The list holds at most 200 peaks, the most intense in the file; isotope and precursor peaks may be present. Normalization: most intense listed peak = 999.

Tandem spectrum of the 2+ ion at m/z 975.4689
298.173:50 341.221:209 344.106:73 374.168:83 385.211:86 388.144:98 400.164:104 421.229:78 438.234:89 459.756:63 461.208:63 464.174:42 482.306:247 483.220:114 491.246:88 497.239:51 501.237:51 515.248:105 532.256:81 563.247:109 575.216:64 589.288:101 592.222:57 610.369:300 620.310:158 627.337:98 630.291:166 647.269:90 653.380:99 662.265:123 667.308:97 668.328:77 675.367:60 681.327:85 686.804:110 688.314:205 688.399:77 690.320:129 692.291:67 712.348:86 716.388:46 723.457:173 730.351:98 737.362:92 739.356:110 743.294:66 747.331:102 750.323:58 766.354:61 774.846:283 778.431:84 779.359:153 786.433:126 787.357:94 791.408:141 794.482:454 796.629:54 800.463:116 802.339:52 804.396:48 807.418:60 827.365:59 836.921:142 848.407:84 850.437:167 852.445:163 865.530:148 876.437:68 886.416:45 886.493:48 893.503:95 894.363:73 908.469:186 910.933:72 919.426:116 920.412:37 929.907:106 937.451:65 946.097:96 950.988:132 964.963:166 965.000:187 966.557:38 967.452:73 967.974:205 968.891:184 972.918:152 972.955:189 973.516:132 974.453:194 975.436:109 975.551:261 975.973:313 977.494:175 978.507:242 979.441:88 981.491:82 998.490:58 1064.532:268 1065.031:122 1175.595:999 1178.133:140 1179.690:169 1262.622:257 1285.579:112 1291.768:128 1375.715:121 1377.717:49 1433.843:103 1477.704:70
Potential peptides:
1. GAWMELSPLDVMQM(ox)LGR (confidence 0.70)
2. GAWMELSPLDVM(ox)QMLGR (confidence 0.20)
Same sequence; the site is what is uncertain.
Precursor neutral mass: 1948.923 Da
Ions assigned (top candidate):
mz,ion
1175.595,y10
1262.622,y11
688.314,b6
850.437,y7
620.310,y5
786.433,y7-CH4SO
1375.715,y12

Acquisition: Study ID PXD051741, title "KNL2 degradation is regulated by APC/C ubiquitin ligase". Origin (species): Arabidopsis thaliana. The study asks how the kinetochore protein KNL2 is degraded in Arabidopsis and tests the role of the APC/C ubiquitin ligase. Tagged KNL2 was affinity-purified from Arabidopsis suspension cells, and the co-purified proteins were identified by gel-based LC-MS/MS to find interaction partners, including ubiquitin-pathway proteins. Experimental condition: extract: IgG bead affinity purification, in-gel tryptic digest. The proteins underwent trypsin digestion. Acquisition instrument: maXis.